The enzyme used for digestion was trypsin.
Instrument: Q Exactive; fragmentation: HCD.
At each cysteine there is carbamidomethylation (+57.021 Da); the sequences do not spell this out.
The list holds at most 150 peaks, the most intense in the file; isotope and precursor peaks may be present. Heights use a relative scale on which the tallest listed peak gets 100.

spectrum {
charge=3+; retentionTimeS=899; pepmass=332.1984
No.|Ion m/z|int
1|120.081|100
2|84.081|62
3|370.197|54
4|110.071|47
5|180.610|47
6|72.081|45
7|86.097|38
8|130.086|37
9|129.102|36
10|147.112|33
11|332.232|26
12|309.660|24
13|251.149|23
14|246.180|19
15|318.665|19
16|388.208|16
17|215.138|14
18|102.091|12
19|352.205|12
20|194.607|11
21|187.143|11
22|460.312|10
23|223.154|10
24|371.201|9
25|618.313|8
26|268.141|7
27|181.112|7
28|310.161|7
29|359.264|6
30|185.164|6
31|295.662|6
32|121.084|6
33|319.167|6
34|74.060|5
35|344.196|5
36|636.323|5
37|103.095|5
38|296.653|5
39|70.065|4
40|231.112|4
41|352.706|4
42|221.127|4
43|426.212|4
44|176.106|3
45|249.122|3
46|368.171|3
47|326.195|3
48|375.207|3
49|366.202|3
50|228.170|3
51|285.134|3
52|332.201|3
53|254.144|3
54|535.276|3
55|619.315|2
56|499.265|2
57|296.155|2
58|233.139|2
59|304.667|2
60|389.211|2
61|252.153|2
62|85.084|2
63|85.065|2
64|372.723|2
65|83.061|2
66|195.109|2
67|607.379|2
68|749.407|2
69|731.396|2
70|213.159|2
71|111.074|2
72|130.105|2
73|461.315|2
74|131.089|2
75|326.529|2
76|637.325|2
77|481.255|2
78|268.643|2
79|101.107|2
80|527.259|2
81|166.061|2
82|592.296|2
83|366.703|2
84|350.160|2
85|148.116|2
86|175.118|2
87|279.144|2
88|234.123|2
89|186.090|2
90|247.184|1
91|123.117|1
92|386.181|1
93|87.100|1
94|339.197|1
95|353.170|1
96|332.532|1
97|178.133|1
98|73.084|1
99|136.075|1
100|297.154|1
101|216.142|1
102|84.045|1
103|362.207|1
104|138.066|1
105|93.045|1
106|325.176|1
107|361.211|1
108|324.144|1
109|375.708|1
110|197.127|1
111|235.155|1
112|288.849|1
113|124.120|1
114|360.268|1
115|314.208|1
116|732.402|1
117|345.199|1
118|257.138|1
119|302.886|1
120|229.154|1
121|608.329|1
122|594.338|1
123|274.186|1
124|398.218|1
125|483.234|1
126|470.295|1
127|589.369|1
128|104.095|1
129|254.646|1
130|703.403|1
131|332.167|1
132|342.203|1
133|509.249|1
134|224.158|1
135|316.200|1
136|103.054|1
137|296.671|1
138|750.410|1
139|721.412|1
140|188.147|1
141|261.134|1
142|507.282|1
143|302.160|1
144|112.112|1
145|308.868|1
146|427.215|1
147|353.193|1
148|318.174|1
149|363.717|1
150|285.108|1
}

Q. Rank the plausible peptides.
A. HLHFTLVK - 99%

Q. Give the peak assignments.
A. 147.112 y1, 74.060 y1++, 246.180 y2, 359.264 y3, 460.312 y4, 607.379 y5, 372.723 y6++, 251.149 b2, 388.208 b3, 194.607 b3++, 535.276 b4, 268.141 b4++, 636.323 b5, 318.665 b5++, 749.407 b6, 375.207 b6++, 129.102 y1-H2O, 130.086 y1-NH3, 228.170 y2-H2O, 229.154 y2-NH3, 589.369 y5-H2O, 363.717 y6-H2O++, 233.139 b2-H2O, 370.197 b3-H2O, 618.313 b5-H2O, 309.660 b5-H2O++, 731.396 b6-H2O, 366.202 b6-H2O++, 223.154 a2, 507.282 a4, 608.329 a5, 721.412 a6, 326.195 parent-H2O+++, 332.201 parent+++, 185.164 LV-CO internal, 187.143 TL-CO internal, 197.127 TL-H2O internal, 213.159 LV internal, 215.138 TL internal, 221.127 FT-CO internal, 231.112 FT-H2O internal, 249.122 FT internal, 257.138 HF-CO internal, 285.134 HF internal, 314.208 TLV internal, 344.196 FTL-H2O internal, 362.207 FTL internal, 368.171 HFT-H2O internal, 386.181 HFT internal, 398.218 LHF internal, 499.265 LHFT internal, 72.081 Imm-V, 84.081 Imm-K-NH3, 86.097 Imm-L/I, 101.107 Imm-K, 110.071 Imm-H, 120.081 Imm-F, 73.084 Imm-V M+1, 85.084 Imm-K-NH3 M+1, 87.100 Imm-L/I M+1, 111.074 Imm-H M+1, 121.084 Imm-F M+1, 130.105 y1-H2O M+1, 131.089 y1-NH3 M+1, 148.116 y1 M+1, 188.147 TL-CO internal M+1, 195.109 b3++ M+1, 216.142 TL internal M+1, 224.158 a2 M+1, 247.184 y2 M+1, 252.153 b2 M+1, 268.643 b4++ M+1, 310.161 b5-H2O++ M+1, 319.167 b5++ M+1, 326.529 parent-H2O+++ M+1, 332.532 parent+++ M+1, 345.199 FTL-H2O internal M+1, 360.268 y3 M+1, 366.703 b6-H2O++ M+1, 371.201 b3-H2O M+1, 375.708 b6++ M+1, 389.211 b3 M+1, 461.315 y4 M+1, 619.315 b5-H2O M+1, 637.325 b5 M+1, 732.402 b6-H2O M+1, 750.410 b6 M+1

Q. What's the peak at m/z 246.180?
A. Identity of m/z 246.180: y2 - the last 2 residues (VK), charge 1+.

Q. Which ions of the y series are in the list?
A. y1, y2, y3, y4, y5 and y6.

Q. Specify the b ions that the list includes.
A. b2, b3, b4, b5 and b6.